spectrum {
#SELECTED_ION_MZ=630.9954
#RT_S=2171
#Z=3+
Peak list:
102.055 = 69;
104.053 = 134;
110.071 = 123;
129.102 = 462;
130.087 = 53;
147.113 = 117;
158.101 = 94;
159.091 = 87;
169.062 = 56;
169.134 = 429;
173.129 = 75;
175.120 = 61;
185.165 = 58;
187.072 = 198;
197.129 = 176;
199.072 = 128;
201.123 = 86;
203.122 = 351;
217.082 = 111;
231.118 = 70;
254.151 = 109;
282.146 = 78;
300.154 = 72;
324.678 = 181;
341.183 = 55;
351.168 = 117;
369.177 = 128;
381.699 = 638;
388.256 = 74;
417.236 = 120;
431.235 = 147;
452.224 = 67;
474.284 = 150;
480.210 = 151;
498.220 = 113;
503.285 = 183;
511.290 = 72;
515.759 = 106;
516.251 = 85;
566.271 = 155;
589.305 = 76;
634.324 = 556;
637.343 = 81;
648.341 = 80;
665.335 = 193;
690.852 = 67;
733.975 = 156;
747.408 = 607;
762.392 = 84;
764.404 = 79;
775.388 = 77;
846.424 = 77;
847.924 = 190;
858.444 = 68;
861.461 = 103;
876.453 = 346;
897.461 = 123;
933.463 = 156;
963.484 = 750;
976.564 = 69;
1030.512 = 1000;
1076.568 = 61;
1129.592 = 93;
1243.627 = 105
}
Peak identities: 175.120 is y1; 474.284 is y3; 589.305 is y4; 775.388 is y5; 846.424 is y6; 933.463 is y7; 1030.512 is y8; 515.759 is y8++; 1129.592 is y9; 1243.627 is y10; 690.852 is y11++; 847.924 is y15++; 897.461 is y16++; 197.129 is b2; 254.151 is b3; 341.183 is b4; 511.290 is b6; 648.341 is b7; 324.678 is b7++; 762.392 is b8; 381.699 is b8++; 861.461 is b9; 431.235 is b9++; 169.134 is a2; 110.071 is imm(H); 159.091 is imm(W)
Assignment: PVGSGIHNVPSAWDWLR
Match confidence: 0.99
Modifications: none
Elemental formula: C87H127N25O23
Precursor error: +5.7 ppm
Cleavages seen: 14 of 16
From protein: Tetrahydromethanopterin S-methyltransferase subunit H (mtrH, Q6LWY7)
Location: 222-238
Organism: Methanococcus maripaludis
Measured neutral mass: 1889.964 Da
Specificity: one end was not made by the enzyme
Order taken from the database: G5-I6, W15-L16

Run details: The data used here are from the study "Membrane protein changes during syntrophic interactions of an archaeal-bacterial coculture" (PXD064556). Species in the dataset: Nitratidesulfovibrio vulgaris str. Hildenborough and Methanococcus maripaludis S2. The protein sample was treated with trypsin for digestion. The fragmentation method was HCD, and the measurements were made on Orbitrap Exploris 480.